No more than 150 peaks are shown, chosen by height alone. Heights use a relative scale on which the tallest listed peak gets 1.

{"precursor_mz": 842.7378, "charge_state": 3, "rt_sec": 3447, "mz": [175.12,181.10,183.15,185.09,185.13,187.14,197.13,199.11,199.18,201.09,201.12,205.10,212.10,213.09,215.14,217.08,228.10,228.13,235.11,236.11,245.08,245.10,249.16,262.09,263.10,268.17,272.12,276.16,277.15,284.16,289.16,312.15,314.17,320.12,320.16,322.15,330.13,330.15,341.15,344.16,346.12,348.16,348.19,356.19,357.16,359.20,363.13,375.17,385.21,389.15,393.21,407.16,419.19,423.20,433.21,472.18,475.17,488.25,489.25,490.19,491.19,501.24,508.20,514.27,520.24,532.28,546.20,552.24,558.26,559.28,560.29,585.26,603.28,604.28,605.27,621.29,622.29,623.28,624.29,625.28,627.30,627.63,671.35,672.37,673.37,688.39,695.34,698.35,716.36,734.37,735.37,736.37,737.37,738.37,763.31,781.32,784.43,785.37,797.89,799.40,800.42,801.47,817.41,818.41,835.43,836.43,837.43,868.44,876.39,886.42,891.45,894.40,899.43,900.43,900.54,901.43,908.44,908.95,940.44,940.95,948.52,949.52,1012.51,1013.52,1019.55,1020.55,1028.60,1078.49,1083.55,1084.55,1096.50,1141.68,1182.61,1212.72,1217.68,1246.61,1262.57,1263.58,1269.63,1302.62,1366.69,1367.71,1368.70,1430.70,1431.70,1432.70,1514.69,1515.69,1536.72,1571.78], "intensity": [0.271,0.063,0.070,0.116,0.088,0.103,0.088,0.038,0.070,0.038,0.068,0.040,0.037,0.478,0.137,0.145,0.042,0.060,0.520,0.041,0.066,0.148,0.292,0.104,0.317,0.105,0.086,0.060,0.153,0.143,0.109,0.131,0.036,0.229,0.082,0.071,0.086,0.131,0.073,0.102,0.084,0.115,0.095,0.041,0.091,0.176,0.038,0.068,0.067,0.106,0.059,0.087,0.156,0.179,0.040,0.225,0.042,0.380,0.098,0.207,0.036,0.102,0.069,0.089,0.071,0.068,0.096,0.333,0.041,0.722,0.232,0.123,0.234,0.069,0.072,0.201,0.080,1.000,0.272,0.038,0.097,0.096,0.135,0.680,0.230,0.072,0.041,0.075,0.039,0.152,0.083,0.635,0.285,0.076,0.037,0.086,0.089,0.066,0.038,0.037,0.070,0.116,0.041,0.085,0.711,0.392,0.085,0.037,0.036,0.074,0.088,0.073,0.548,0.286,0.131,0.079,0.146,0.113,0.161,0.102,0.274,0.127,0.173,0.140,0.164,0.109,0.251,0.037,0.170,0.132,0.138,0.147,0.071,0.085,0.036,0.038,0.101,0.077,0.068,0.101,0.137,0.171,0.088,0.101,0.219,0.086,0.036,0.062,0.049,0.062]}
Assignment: DFGSTILTC(cam)TPSYALYIAETM(ox)R (confidence 99%)
Modified residues: carbamidomethylation on C9 and oxidation on M21 | Share of listed intensity explained: 69% | Bond coverage: 17 of 21 | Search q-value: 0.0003 | Protein match: Phenylacetate-coenzyme A ligase (paaK, L7VIC2) | Protein positions: 173-194 | Observed mass: 2525.192 Da | Order taken from the database: D1-F2, T8-T10, P11-S12
Fragment matches: {"175.12": "y(1)", "322.15": "y(2)", "423.20": "y(3)", "212.10": "y(3)^2", "552.24": "y(4)", "623.28": "y(5)", "736.37": "y(6)", "899.43": "y(7)", "1012.51": "y(8)", "1083.55": "y(9)", "1246.61": "y(10)", "1430.70": "y(12)", "263.10": "b(2)", "320.12": "b(3)", "407.16": "b(4)", "508.20": "b(5)", "621.29": "b(6)", "734.37": "b(7)", "1096.50": "b(10)", "1514.69": "b(14)", "359.20": "y(3)-CH4SO", "488.25": "y(4)-CH4SO", "559.28": "y(5)-CH4SO", "605.27": "y(5)-H2O", "672.37": "y(6)-CH4SO", "835.43": "y(7)-CH4SO", "948.52": "y(8)-CH4SO", "1019.55": "y(9)-CH4SO", "1182.61": "y(10)-CH4SO", "1366.69": "y(12)-CH4SO", "245.10": "b(2)-H2O", "389.15": "b(4)-H2O", "490.19": "b(5)-H2O", "603.28": "b(6)-H2O", "716.36": "b(7)-H2O", "817.41": "b(8)-H2O", "1078.49": "b(10)-H2O", "1262.57": "b(12)-H2O", "235.11": "a(2)", "181.10": "int. TP-H2O", "185.09": "int. PS", "185.13": "int. AL", "187.14": "int. TI-CO", "197.13": "int. TI-H2O", "199.11": "int. TP", "201.09": "int. AE", "205.10": "int. FG", "215.14": "int. TI", "249.16": "int. LY-CO", "262.09": "int. TC(cam)", "277.15": "int. LY", "314.17": "int. IAE", "330.15": "int. PSY-H2O", "348.16": "int. PSY", "348.19": "int. YAL", "357.16": "int. LTC(cam)-H2O", "363.13": "int. TC(cam)T", "375.17": "int. LTC(cam)", "419.19": "int. PSYA", "532.28": "int. PSYAL", "695.34": "int. PSYALY", "236.11": "a(2) 13C", "489.25": "y(4)-CH4SO 13C", "491.19": "b(5)-H2O 13C", "560.29": "y(5)-CH4SO 13C", "604.28": "b(6)-H2O 13C", "622.29": "b(6) 13C", "624.29": "y(5) 13C", "673.37": "y(6)-CH4SO 13C", "735.37": "b(7) 13C", "737.37": "y(6) 13C", "738.37": "y(6) 13C2", "836.43": "y(7)-CH4SO 13C", "837.43": "y(7)-CH4SO 13C2", "900.43": "y(7) 13C", "901.43": "y(7) 13C2", "949.52": "y(8)-CH4SO 13C", "1013.52": "y(8) 13C", "1020.55": "y(9)-CH4SO 13C", "1084.55": "y(9) 13C", "1263.58": "b(12)-H2O 13C", "1515.69": "b(14) 13C"}

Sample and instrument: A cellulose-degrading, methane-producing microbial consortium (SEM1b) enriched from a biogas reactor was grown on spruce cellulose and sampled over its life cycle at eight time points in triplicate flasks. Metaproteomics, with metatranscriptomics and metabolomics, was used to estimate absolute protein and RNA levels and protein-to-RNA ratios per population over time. Recorded for this sample: organism: SEM1b microbial consortium (Ruminiclostridium thermocellum, Coprothermobacter proteolyticus, Methanothermobacter thermautotrophicus and others); material: cells from culture; medium: spruce cellulose medium; time: 13 h. The proteins had been digested by trypsin. Instrument and fragmentation method: Q Exactive, HCD.